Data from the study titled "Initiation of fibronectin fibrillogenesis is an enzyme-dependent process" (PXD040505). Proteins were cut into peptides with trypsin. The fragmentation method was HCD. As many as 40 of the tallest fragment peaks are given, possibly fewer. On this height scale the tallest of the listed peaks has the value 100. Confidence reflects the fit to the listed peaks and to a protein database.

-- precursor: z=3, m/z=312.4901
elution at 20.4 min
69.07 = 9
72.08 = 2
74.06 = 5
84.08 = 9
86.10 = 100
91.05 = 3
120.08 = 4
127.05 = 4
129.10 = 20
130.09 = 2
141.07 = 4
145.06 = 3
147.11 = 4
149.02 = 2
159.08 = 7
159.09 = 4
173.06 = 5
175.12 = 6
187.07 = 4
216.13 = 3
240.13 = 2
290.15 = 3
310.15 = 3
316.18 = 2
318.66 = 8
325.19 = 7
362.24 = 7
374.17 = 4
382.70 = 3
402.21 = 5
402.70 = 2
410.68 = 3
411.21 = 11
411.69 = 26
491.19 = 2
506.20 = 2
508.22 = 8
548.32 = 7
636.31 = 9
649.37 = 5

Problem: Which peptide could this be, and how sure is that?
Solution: IGEKW[Dioxidation]DR - good, 90%

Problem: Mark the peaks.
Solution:
  86.10 immonium L/I
  411.69 y6^2+
  636.31 y4
  84.08 immonium K-17
  508.22 y3
  318.66 y4^2+
  159.08 GE-28 internal
  175.12 y1
  374.17 y5-18^2+
  159.09 immonium W
  187.07 GE internal
  310.15 y4-17^2+
  290.15 y2
  491.19 y3-17

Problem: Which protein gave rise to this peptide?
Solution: Fibronectin (FN1, P02751), residues 2351 to 2357.

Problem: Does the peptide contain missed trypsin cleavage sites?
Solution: The sequence shows 1: after K4.